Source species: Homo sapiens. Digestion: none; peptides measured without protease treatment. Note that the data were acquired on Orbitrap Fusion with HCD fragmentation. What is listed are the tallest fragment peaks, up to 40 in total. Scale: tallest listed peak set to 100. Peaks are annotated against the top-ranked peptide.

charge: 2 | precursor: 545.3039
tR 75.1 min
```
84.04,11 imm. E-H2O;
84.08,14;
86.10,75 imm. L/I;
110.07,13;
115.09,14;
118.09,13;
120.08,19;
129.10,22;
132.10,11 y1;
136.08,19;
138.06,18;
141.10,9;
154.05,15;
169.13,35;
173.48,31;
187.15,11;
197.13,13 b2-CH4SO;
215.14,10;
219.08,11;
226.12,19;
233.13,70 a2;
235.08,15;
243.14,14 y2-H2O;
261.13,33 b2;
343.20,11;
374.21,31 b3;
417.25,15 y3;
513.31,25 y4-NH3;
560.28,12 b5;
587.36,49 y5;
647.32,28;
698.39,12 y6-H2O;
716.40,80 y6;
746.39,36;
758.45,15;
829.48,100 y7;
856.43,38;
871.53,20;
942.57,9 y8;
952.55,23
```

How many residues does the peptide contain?
The peptide is 9 residues long.

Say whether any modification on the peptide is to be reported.
Yes: oxidation on M1.

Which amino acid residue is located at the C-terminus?
Leucine or isoleucine, symbol L/I.

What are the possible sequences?
M[Oxidation]LLEGLREL
Estimated probability: 99%

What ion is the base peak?
m/z: 829.48 | Ion: y7 | Description: the last 7 residues (LEGLREL), charge 1+